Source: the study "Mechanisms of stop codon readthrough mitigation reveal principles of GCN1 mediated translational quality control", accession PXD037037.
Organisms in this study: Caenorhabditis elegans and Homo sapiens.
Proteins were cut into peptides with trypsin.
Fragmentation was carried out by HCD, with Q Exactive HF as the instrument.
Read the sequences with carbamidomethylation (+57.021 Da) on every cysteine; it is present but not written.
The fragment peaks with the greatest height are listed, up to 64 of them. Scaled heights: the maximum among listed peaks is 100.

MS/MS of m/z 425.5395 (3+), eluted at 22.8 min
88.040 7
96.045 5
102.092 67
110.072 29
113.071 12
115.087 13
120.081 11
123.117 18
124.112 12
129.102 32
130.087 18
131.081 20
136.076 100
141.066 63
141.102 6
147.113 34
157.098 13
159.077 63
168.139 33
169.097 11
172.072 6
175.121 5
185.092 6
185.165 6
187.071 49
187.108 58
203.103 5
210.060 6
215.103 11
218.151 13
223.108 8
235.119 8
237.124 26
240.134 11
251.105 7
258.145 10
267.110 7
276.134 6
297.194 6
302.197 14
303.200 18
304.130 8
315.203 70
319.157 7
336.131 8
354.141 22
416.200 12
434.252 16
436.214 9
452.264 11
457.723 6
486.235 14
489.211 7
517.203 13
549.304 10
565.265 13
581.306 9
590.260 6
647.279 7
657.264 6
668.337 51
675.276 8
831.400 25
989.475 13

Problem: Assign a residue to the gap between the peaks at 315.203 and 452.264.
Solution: Observed 137.061, residue mass 137.059, matched to histidine (H).

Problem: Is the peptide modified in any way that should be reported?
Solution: None.

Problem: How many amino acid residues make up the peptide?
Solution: It has 12 residues.

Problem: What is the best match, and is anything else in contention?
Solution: ADVGTYSEHPAK
Conf.: 99%

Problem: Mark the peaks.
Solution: y1 (147.113) | y2 (218.151) | y3 (315.203) | y4 (452.264) | y5 (581.306) | y6 (668.337) | y7 (831.400) | y7^2 (416.200) | y9 (989.475) | b2 (187.071) | y1-H2O (129.102) | y1-NH3 (130.087) | y3-H2O (297.194) | y4-H2O (434.252) | y8-H2O^2 (457.723) | y9-H2O^2 (486.235) | a2 (159.077) | a3 (258.145) | int PA-CO (141.102) | int VG (157.098) | int PA (169.097) | int DV-CO (187.108) | int DV (215.103) | int YS-CO (223.108) | int HP (235.119) | int YS (251.105) | int EH (267.110) | int SEH-H2O (336.131) | int SEH (354.141) | int YSEH (517.203) | D immonium (88.040) | H immonium (110.072) | Y immonium (136.076)

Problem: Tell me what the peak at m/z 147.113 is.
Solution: You are looking at y1 at m/z 147.113, which corresponds to the last residue (K), charge 1+.

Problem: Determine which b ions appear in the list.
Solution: b2.

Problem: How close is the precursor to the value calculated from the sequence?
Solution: Taking 425.5386 as the calculated m/z, the error equals +2.2 ppm.

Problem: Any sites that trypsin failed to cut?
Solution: Count: 0.